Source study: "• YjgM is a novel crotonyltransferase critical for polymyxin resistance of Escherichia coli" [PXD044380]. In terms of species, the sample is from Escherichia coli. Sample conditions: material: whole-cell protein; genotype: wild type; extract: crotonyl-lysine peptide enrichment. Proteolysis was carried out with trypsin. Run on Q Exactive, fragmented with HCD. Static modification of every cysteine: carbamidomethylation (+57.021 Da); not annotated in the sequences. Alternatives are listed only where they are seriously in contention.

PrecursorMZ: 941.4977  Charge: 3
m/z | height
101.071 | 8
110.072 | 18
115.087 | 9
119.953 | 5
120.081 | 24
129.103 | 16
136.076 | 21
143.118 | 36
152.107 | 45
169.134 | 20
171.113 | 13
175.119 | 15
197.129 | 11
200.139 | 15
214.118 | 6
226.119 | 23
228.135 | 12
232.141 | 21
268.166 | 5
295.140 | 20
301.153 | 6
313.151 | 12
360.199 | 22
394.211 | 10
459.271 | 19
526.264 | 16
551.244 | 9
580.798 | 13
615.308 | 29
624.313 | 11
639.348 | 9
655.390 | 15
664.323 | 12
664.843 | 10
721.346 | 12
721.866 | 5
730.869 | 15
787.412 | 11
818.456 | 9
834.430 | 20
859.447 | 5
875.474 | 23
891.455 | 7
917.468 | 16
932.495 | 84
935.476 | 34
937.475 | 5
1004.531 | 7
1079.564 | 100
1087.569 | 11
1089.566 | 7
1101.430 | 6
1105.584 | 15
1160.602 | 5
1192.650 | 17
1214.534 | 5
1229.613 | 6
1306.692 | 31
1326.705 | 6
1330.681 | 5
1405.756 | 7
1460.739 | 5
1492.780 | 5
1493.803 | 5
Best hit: AVPVCGHLGLTPQSVNIFGGYK(cr)VQGR (confident)
Elemental formula: C127H200N36O35S
Explained intensity: 72%
Cleavages seen: 20 of 25
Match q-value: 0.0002
Species: Escherichia coli
Neutral mass: 2821.471 Da
Order taken from the database: A1-V2, V4-H7, P12-Q13
Peak labels: 101.071 -> imm Q | 110.072 -> imm H | 120.081 -> imm F | 136.076 -> imm Y | 143.118 -> a2 | 169.134 -> internal VP-CO | 171.113 -> b2 | 175.119 -> y1 | 197.129 -> internal VP | 200.139 -> internal NI-CO | 214.118 -> internal VN | 226.119 -> internal PQ | 228.135 -> internal NI | 232.141 -> y2 | 268.166 -> b3 | 295.140 -> internal PQS-H2O | 301.153 -> internal SVN | 313.151 -> internal PQS | 360.199 -> y3 | 459.271 -> y4 | 526.264 -> internal PQSVN | 551.244 -> internal PVCGH | 639.348 -> internal PQSVNI | 655.390 -> y5 | 664.323 -> internal PVCGHL | 721.346 -> b7 | 818.456 -> y6 | 834.430 -> b8 | 859.447 -> y15++ | 875.474 -> y7 | 891.455 -> b9 | 932.495 -> y8 | 1004.531 -> b10 | 1079.564 -> y9 | 1087.569 -> b11-H2O | 1105.584 -> b11 | 1192.650 -> y10 | 1306.692 -> y11 | 1405.756 -> y12 | 1492.780 -> y13